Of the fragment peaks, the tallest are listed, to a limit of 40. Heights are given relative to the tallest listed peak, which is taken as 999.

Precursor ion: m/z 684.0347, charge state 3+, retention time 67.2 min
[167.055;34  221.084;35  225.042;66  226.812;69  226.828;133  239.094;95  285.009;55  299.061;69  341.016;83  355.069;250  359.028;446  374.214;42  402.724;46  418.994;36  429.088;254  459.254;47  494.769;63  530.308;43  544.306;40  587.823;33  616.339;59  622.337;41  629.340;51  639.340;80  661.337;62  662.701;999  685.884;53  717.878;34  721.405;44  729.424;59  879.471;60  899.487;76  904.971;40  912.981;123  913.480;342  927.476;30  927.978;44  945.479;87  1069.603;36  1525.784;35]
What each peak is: y3 +QAR (374.214), y5 +LE (616.339), y6 +L (729.424), b5 2+ (459.254), b6 2+ +A (494.769), b7 2+ +V (544.306), b8 2+ +S (587.823), b9 2+ +M[Oxidation] (661.337), b10 2+ +L (717.878), y8-H2O (945.479), y14-CH4SO (1525.784), b5-H2O (899.487), b7-H2O (1069.603), prec-CH4SO 3+ (662.701)
First choice: [TMTpro]-RPETEAVSM[Oxidation]LLEQAR [90%]
PTMs: a TMTpro tag on the N-terminus and oxidation on M9; Molecular formula: C80[13C]7H149N23[15N]2O29S; Error: -1.3 ppm; Intensity explained: 39%; Order not shown by the fragments: R1-E5, L11-E12, Q13-R15

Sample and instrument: Proteolysis: trypsin. Instrument | Orbitrap Fusion Lumos.